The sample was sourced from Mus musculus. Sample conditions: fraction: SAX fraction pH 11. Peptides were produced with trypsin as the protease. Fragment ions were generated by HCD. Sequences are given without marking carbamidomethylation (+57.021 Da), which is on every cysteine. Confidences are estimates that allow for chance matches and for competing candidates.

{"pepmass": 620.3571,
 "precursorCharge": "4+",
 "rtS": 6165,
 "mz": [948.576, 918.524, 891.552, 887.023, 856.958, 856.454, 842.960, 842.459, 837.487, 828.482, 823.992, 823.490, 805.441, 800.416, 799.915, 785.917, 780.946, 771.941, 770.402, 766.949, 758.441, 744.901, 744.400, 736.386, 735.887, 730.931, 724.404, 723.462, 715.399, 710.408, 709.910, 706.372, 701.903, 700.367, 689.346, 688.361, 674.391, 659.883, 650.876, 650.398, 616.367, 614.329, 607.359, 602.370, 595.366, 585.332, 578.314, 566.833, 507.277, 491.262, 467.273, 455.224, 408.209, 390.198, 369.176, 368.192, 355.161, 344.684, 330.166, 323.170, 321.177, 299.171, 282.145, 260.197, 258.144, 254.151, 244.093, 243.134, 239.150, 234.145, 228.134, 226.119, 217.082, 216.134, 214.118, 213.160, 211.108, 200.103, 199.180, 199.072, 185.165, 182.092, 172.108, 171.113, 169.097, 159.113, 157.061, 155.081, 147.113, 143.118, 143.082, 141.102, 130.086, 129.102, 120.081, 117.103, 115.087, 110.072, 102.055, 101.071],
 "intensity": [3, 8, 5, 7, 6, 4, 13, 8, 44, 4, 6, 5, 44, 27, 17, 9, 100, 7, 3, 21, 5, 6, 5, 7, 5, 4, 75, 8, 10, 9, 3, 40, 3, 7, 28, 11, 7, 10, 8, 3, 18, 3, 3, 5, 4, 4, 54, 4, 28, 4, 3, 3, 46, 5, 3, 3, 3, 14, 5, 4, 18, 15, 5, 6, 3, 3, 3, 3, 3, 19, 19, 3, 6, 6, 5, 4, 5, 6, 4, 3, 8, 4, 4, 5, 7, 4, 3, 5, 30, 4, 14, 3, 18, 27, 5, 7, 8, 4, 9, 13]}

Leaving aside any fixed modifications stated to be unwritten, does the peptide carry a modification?
No modification to report.

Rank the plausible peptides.
AAAPRKKPAGPSVSELIVQAVSSSK (very strong)

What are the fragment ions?
147.113	y1 +K
234.145	y2 +S
321.177	y3 +S
408.209	y4 +S
507.277	y5 +V
578.314	y6 +A
706.372	y7 +Q
805.441	y8 +V
918.524	y9 +I
143.082	b2 +AA
214.118	b3 +A
467.273	b5 +PR
595.366	b6 +K
723.462	b7 +K
891.552	b9 +PA
948.576	b10 +G
566.833	b12 2+ +PS
616.367	b13 2+ +V
659.883	b14 2+ +S
724.404	b15 2+ +E
780.946	b16 2+ +L
837.487	b17 2+ +I
887.023	b18 2+ +V
129.102	y1-H2O
130.086	y1-NH3
216.134	y2-H2O
390.198	y4-H2O
688.361	y7-H2O
689.346	y7-NH3
344.684	y7-H2O 2+
785.917	y16-NH3 2+
607.359	b13-H2O 2+
650.876	b14-H2O 2+
715.399	b15-H2O 2+
771.941	b16-H2O 2+
828.482	b17-H2O 2+
115.087	a2
141.102	internal AP-CO
143.118	internal AV-CO
155.081	internal GP
169.097	internal AP
171.113	internal AV
172.108	internal QA-CO
185.165	internal IV-CO
199.072	internal SE-H2O
200.103	internal QA
213.160	internal IV
217.082	internal SE
226.119	internal PAG
228.134	internal VQ
243.134	internal EL
258.144	internal AVS
299.171	internal VQA
323.170	internal PAGP
330.166	internal SEL
101.071	imm. Q
102.055	imm. E

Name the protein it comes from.
Histone H1.1 (H1-1, P43275), residues 30 to 54.